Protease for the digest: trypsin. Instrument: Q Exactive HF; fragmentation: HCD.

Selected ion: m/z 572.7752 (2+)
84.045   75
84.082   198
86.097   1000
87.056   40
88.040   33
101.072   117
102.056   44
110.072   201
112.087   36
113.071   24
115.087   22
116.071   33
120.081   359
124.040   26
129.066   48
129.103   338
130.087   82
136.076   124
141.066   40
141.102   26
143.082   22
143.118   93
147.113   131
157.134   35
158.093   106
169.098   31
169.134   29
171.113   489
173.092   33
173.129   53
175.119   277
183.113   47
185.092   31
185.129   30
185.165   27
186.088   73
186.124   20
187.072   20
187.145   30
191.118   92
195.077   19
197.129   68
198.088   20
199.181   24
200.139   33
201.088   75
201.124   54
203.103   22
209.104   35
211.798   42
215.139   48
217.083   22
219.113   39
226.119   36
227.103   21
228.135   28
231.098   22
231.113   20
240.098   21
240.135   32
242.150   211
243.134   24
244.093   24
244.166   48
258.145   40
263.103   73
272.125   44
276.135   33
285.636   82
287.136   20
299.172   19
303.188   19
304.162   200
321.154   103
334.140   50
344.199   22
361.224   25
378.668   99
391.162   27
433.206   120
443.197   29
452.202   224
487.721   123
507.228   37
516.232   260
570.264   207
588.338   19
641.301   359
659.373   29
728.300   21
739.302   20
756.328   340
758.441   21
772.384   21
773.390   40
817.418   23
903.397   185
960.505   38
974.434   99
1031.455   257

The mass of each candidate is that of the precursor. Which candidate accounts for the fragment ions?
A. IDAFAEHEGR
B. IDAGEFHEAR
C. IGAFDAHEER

C
How many b and y ions does each candidate match? 3 for A, 3 for B and 16 for C.

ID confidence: confident, 99%
Fragment ions: 84.045 (E-H2O immonium); 86.097 (L/I immonium); 88.040 (D immonium); 101.072 (int. GA-CO); 102.056 (E immonium); 110.072 (H immonium); 112.087 (R-NH3 immonium); 120.081 (F immonium); 129.066 (int. GA); 143.118 (a2); 158.093 (y1-NH3); 171.113 (b2); 175.119 (y1); 187.072 (int. DA); 191.118 (int. AF-CO); 209.104 (int. AH); 219.113 (int. AF); 242.150 (b3); 263.103 (int. FD); 276.135 (int. GAF); 287.136 (y2-NH3); 304.162 (y2); 321.154 (y5^2+); 334.140 (int. AFD); 378.668 (y6^2+); 391.162 (int. GAFD); 433.206 (y3); 443.197 (y7-H2O^2+); 452.202 (y7^2+); 487.721 (y8^2+); 507.228 (y9-H2O^2+); 516.232 (y9^2+); 570.264 (y4); 641.301 (y5); 739.302 (y6-NH3); 756.328 (y6); 903.397 (y7); 974.434 (y8); 1031.455 (y9)